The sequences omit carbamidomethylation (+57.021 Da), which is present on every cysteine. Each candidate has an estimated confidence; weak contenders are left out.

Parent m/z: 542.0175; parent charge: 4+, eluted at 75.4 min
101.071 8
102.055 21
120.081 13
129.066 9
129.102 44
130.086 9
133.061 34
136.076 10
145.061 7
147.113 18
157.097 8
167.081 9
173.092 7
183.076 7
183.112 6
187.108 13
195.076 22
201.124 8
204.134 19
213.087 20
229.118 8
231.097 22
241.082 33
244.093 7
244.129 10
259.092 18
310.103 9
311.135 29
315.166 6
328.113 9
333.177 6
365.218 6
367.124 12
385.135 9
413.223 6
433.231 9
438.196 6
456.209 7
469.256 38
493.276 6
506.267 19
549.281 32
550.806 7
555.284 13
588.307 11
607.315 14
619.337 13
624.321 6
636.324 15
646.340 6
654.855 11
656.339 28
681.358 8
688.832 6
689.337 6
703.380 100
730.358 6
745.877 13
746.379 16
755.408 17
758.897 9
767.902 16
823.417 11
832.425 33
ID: EESGVEEPAHRAGIEIQEGK
How sure: 99%
PTMs: none; Molecular formula: C90H145N27O35; Calculated monoisotopic mass: 2164.0396 Da; Bond coverage: 12 of 19; Taxon: Homo sapiens; Order taken from the database: R11-Q17
Peak labels: 101.071 is Imm-Q, 102.055 is a1, 129.066 is AG internal, 129.102 is y1-H2O, 130.086 is y1-NH3, 145.061 is SG internal, 147.113 is y1, 157.097 is GV internal, 187.108 is y2-NH3, 201.124 is VE-CO internal, 204.134 is y2, 229.118 is VE internal, 231.097 is a2, 241.082 is b2-H2O, 244.129 is SGV internal, 259.092 is b2, 315.166 is y3-H2O, 328.113 is b3-H2O, 333.177 is y3, 385.135 is b4-H2O, 413.223 is y11^3, 469.256 is y13^3, 550.806 is y10^2, 555.284 is y15^3, 588.307 is y16^3, 607.315 is y17^3, 619.337 is y11^2, 636.324 is y18^3, 646.340 is y12-NH3^2, 654.855 is y12^2, 703.380 is y13^2, 758.897 is y14-H2O^2, 767.902 is y14^2, 823.417 is y15-H2O^2, 832.425 is y15^2

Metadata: The material is from Homo sapiens. Sample details: material: colorectal tissue, microdissected cells (FFPE); clinical group: adenoma. The digestion used trypsin. Peptide fragmentation: HCD.